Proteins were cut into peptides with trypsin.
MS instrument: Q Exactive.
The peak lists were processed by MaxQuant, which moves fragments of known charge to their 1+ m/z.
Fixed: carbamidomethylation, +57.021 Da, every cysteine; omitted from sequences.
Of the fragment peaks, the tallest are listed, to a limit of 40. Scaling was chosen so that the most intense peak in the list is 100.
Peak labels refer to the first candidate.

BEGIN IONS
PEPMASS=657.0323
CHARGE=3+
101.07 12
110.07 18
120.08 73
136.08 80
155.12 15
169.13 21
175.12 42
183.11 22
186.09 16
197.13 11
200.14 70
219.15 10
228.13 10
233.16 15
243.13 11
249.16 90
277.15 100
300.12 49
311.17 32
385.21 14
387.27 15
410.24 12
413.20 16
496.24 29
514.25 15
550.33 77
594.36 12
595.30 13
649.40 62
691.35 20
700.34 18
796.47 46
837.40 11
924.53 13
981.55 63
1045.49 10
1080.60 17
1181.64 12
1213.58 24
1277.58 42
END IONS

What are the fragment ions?
* 175.12 = y1
* 387.27 = y3
* 550.33 = y4
* 649.40 = y5
* 796.47 = y6
* 924.53 = y7
* 981.55 = y8
* 277.15 = b2
* 249.16 = a2
* 169.13 = int. VP-CO
* 186.09 = int. GQ
* 197.13 = int. VP
* 300.12 = int. PSD
* 413.20 = int. PSDL
* 514.25 = int. PSDLT
* 101.07 = imm. Q
* 120.08 = imm. F
* 136.08 = imm. Y

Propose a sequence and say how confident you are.
YLVPSDLTVGQFVYVIR
Match confidence: 99%